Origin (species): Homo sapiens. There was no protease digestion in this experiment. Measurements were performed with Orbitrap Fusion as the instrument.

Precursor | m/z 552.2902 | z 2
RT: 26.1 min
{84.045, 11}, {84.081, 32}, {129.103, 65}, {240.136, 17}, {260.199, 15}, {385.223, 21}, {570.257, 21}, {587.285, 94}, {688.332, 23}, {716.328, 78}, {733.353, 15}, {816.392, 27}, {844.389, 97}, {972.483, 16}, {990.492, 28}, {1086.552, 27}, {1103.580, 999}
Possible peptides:
1) RLDSDEQKI [99%]
Calculated monoisotopic mass: 1102.5619 Da; Error: +3.6 ppm; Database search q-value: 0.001; From protein: Protein virilizer homolog (VIRMA, Q69YN4); Order not shown by the fragments: R1-D3, S4-D5
Ions assigned:
{84.045, 11} [imm E-H2O], {84.081, 32} [imm K-NH3], {129.103, 65} [?], {240.136, 17} [?], {260.199, 15} [y2], {385.223, 21} [b3], {570.257, 21} [b5-NH3], {587.285, 94} [b5], {688.332, 23} [a6], {716.328, 78} [b6], {733.353, 15} [?], {816.392, 27} [a7], {844.389, 97} [b7], {972.483, 16} [b8], {990.492, 28} [?], {1086.552, 27} [?], {1103.580, 999} [prec]